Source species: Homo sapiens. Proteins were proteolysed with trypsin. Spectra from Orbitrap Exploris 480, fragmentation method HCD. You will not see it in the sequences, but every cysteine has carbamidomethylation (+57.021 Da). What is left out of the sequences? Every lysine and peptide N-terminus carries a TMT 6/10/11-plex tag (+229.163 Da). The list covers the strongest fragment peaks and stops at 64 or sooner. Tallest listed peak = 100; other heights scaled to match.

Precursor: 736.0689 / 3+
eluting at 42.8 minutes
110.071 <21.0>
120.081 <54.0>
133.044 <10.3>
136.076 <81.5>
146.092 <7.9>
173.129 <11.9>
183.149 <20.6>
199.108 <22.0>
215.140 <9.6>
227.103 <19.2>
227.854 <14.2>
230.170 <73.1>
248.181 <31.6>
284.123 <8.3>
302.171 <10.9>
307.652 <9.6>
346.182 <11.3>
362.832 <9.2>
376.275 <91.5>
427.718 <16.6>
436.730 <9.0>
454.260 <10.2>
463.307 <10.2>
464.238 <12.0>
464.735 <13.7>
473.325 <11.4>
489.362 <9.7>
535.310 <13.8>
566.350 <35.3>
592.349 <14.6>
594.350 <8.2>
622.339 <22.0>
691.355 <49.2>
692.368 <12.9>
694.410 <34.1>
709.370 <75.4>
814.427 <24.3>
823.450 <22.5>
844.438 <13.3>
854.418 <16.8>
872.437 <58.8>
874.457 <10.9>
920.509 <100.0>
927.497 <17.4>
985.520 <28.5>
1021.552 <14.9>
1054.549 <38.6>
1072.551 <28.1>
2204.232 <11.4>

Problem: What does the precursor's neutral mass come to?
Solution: 2205.185 Da [(m/z − 1.00728) × 3].

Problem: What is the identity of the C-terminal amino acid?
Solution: K (lysine).

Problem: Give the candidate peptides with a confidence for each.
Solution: YAASSYLSLTPEQW(kyn)K
How sure: 90%
Alternative assignments: none found

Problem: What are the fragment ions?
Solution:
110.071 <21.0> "?"
120.081 <54.0> "?"
133.044 <10.3> "?"
136.076 <81.5> "imm(Y)"
146.092 <7.9> "?"
173.129 <11.9> "?"
183.149 <20.6> "?"
199.108 <22.0> "internal TP"
215.140 <9.6> "internal LT"
227.103 <19.2> "internal PE"
227.854 <14.2> "?"
230.170 <73.1> "tag ion"
248.181 <31.6> "?"
284.123 <8.3> "?"
302.171 <10.9> "internal SLT"
307.652 <9.6> "?"
346.182 <11.3> "?"
362.832 <9.2> "?"
376.275 <91.5> "y1"
427.718 <16.6> "?"
436.730 <9.0> "?"
454.260 <10.2> "?"
463.307 <10.2> "?"
464.238 <12.0> "?"
464.735 <13.7> "?"
473.325 <11.4> "?"
489.362 <9.7> "?"
535.310 <13.8> "b3"
566.350 <35.3> "y2"
592.349 <14.6> "?"
594.350 <8.2> "?"
622.339 <22.0> "b4"
691.355 <49.2> "b5-H2O"
692.368 <12.9> "?"
694.410 <34.1> "y3"
709.370 <75.4> "b5"
814.427 <24.3> "?"
823.450 <22.5> "y4"
844.438 <13.3> "a6"
854.418 <16.8> "b6-H2O"
872.437 <58.8> "b6"
874.457 <10.9> "?"
920.509 <100.0> "y5"
927.497 <17.4> "?"
985.520 <28.5> "b7"
1021.552 <14.9> "y6"
1054.549 <38.6> "b8-H2O"
1072.551 <28.1> "b8"
2204.232 <11.4> "?"

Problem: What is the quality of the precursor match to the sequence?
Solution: With a calculated m/z of 736.0647, the error comes to +5.7 ppm.